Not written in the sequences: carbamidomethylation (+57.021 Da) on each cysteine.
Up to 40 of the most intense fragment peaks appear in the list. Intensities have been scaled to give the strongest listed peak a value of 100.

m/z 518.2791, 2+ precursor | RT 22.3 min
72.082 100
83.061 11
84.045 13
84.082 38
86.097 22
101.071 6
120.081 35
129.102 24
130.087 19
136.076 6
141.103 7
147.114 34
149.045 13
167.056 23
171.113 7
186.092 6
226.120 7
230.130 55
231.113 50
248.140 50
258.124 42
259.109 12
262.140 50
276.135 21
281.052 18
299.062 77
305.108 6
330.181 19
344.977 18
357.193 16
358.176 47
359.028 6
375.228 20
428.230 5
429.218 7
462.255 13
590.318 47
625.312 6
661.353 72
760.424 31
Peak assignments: 147.114 (y1); 262.140 (y2); 375.228 (y3); 462.255 (y4); 590.318 (y6); 661.353 (y7); 760.424 (y8); 276.135 (b2); 129.102 (y1-H2O); 130.087 (y1-NH3); 258.124 (b2-H2O); 259.109 (b2-NH3); 357.193 (b3-H2O); 358.176 (b3-NH3); 428.230 (b4-H2O); 429.218 (b4-NH3); 101.071 (a1); 248.140 (a2); 171.113 (int. VA); 72.082 (V immonium); 84.045 (Q-NH3 immonium); 84.082 (K-NH3 immonium); 86.097 (L/I immonium); 120.081 (F immonium)
Potential peptides:
1) QFVAAGSLDK (0.99)
Molecular formula: C46H74N12O15
Calculated monoisotopic mass: 1034.5397 Da
Error: +3.8 ppm
Intensity explained: 69%
Source protein: Transcriptional repressor Tup1 N-terminal domain-containing protein (SMACR_07111, A0A8S8ZQ94)
Residues the ladder does not order: Q1-F2, A5-G6

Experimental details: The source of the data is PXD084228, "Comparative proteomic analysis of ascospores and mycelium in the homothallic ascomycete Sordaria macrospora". Sample source (organism): Sordaria macrospora. Sample details: genotype: wild type; medium: SWG medium. The protease used was trypsin. Which instrument and fragmentation? Q Exactive HF and HCD.